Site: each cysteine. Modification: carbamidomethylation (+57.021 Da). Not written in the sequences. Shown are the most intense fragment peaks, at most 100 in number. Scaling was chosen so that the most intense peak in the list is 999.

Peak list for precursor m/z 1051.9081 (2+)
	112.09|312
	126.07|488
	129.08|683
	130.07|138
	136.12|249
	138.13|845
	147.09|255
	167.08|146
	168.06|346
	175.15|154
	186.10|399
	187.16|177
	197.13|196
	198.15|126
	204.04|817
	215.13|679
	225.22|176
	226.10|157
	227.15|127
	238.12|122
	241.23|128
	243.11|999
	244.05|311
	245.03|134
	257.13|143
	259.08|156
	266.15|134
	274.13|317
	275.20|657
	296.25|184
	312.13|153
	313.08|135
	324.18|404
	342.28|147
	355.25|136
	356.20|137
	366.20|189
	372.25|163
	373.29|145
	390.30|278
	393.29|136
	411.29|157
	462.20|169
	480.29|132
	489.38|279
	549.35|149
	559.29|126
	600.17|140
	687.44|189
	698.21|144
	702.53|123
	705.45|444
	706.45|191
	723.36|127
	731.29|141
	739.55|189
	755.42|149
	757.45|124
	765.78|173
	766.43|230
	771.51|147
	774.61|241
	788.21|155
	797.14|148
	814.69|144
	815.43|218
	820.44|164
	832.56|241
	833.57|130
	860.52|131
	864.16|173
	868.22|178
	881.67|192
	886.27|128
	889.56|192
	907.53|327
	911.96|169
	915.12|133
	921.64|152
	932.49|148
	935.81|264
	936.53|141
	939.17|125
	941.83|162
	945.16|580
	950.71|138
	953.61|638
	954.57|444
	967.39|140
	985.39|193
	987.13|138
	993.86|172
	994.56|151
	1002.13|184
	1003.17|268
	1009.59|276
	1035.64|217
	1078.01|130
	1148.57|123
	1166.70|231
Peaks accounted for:
m/z 147.09: y1 +K
m/z 275.20: y2 +K
m/z 390.30: y3 +D
m/z 489.38: y4 +V
m/z 705.45: y6 +SE
m/z 820.44: y7 +D
m/z 907.53: y8 +S
m/z 1166.70: y11 +GSD
m/z 243.11: b2 +EL
m/z 342.28: b3 +V
m/z 129.08: y1-H2O
m/z 372.25: y3-H2O
m/z 687.44: y6-H2O
m/z 1148.57: y11-H2O
m/z 225.22: b2-H2O
m/z 324.18: b3-H2O
m/z 411.29: b4-H3PO4
m/z 215.13: a2
m/z 1003.17: precursor-H3PO4++
m/z 706.45: y6 iso1
Top candidate: ELVS[Phospho]SSSS[Phospho]GSDSDSEVDKK, 15%; or ELVS[Phospho]S[Phospho]SSSGSDSDSEVDKK, 10%; or ELVS[Phospho]SS[Phospho]SSGSDSDSEVDKK, 10%; or ELVS[Phospho]SSS[Phospho]SGSDSDSEVDKK, 5%; or something unlisted, 60%
The site of the modification is ambiguous.
Measured neutral mass: 2101.802 Da

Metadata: The specimen is from Homo sapiens. The sample: material: fresh frozen brain tissue; clinical group: normal brain. Mass spectrometer: Orbitrap Fusion Lumos. The fragment scans are low resolution (about ±0.5 m/z).